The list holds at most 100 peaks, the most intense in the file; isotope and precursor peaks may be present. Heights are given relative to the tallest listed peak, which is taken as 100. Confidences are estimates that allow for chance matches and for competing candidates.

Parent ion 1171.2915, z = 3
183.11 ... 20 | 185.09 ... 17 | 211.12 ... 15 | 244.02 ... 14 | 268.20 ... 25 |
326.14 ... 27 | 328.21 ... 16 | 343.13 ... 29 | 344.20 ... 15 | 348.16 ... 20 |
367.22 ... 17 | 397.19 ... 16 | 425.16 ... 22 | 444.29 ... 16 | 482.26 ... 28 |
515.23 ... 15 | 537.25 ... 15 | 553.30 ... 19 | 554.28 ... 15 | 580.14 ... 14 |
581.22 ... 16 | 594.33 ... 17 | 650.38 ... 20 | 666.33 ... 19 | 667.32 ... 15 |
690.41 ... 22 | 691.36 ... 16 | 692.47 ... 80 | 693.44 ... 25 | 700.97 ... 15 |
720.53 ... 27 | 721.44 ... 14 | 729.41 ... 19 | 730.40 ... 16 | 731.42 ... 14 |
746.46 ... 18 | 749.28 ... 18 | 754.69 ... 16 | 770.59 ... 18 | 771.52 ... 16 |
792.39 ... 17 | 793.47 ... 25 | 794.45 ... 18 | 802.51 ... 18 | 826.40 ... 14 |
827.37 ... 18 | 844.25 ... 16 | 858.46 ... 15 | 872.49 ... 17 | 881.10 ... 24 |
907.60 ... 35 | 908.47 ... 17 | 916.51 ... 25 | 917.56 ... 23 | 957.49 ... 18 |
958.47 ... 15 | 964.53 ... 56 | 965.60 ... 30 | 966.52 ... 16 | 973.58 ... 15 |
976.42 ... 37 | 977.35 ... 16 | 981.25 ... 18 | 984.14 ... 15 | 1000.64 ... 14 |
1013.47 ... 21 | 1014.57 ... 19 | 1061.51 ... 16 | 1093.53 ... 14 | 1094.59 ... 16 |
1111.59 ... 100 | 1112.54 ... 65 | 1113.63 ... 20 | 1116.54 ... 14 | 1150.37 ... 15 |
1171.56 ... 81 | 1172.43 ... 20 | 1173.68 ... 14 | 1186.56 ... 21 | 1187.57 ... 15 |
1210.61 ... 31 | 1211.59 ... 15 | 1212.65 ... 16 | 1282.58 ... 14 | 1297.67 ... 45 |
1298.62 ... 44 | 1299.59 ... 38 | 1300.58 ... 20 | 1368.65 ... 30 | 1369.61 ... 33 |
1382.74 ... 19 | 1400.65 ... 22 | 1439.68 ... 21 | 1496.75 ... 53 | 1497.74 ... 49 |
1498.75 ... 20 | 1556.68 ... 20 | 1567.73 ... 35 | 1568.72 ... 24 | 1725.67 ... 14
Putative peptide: GDNPNK(+8)PMNPLITGVFGAIAGAASVFGNTPLDVIK(+8)
P(correct): 99%
Alternative assignments: none close
Mods: a heavy SILAC label on K6 and a heavy SILAC label on K35
Molecular formula: C145[13C]12H251N37[15N]4O47S
Monoisotopic mass: 3510.8516 Da
Intensity explained: 48%
Backbone bonds with an ion: 21 of 34
Species: Homo sapiens
Observed mass: 3510.853 Da
Order not fixed by the main ion series: G1-N9, F16-G17, G21-A22, G27-N28, P30-L31, I34-K35
What each peak is: {"268.20": "y2", "367.22": "y3", "397.19": "y7^2+", "482.26": "y4", "537.25": "b10^2+", "650.38": "b12^2+", "692.47": "y6", "693.44": "y6 M+1", "700.97": "b13^2+", "720.53": "y14^2+ or b14-H2O^2+", "729.41": "b14^2+", "793.47": "y7", "881.10": "b17^2+", "907.60": "y8 or b18-H2O^2+", "916.51": "b18^2+", "964.53": "y9", "965.60": "y9 M+1", "976.42": "b9", "977.35": "b9 M+1", "1094.59": "y10-NH3", "1111.59": "y10", "1112.54": "y10 M+1", "1186.56": "b11", "1187.57": "b11 M+1", "1210.61": "y11", "1211.59": "y11 M+1", "1282.58": "b12-NH3", "1297.67": "y12", "1298.62": "y12 M+1", "1368.65": "y13", "1400.65": "b13", "1496.75": "y15", "1497.74": "y15 M+1", "1556.68": "b15", "1567.73": "y16", "1568.72": "y16 M+1"}

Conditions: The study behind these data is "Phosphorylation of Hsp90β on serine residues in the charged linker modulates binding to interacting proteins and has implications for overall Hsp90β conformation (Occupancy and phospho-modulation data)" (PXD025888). The sample was prepared from Homo sapiens. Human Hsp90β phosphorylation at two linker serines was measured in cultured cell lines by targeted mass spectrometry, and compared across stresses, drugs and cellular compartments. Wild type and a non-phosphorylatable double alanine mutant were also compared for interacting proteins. Spectra were acquired on Orbitrap Fusion. MS2 resolution: low (0.5 m/z tolerance).